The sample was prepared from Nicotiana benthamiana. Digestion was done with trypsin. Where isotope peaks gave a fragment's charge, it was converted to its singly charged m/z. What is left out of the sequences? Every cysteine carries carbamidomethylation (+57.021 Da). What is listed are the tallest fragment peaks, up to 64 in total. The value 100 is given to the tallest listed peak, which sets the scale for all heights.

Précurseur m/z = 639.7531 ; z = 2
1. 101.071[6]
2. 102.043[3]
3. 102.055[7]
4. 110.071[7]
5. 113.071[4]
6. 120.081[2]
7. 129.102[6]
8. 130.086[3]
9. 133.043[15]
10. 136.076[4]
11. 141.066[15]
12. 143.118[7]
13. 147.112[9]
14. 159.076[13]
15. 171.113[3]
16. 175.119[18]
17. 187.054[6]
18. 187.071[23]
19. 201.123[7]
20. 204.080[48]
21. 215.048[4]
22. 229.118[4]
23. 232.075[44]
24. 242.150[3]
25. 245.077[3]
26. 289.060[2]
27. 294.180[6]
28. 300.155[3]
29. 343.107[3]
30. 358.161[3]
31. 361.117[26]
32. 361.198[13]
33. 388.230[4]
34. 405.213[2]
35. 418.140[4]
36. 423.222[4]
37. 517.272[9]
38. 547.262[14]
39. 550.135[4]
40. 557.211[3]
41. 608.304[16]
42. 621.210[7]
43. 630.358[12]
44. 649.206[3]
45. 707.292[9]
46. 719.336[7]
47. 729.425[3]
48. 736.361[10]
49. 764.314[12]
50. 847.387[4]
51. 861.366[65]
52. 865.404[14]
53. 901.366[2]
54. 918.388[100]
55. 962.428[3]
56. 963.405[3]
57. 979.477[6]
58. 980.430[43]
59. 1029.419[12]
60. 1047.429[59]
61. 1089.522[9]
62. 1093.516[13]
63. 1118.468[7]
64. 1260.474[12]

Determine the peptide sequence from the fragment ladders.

At charge 2+, a precursor m/z of 639.7531 gives a neutral mass of 1277.492 Da.

Reading from the C-terminal end, the y series starts at water plus a proton (19.018):
y1 175.119: +156.101 = R
y2 361.198: +186.079 = W
y 547.262: +186.064 = a gap, perhaps W, or A + D, or E + G
y 707.292: +160.030 = C(+57.02)
y 764.314: +57.022 = G
y 861.366: +97.052 = P
y 918.388: +57.022 = G
y 1047.429: +129.041 = E
y 1118.468: +71.039 = A
Subtracting the last y ion from MH+: 160.03 = C(+57.02)

Take a proton (1.007) as the start and read the b series from the N-terminus:
b2 232.075: +231.068 = a gap, perhaps A + C(+57.02)
b3 361.117: +129.042 = E
b4 418.140: +57.023 = G

These singly charged ions give only part of the sequence: CAEGPGC<186.064>WR.

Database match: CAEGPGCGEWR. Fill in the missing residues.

GE weighs 186.064, for the gap of 186.064.
The peptide's calculated mass is 1277.492 Da.

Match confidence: confident, 99%
Assignments: y8 918.388; y7 861.366; y9 1047.429; a2 204.080; b2 232.075; b3 361.117; internal EG 187.071; y1 175.119; a1 133.043; y4 547.262; internal EG-CO 159.076; y2 361.198; y9-H2O 1029.419; y6 764.314; y5 707.292; E immonium 102.055; y10 1118.468; b4 418.140; b3-H2O 343.107; y8-NH3 901.366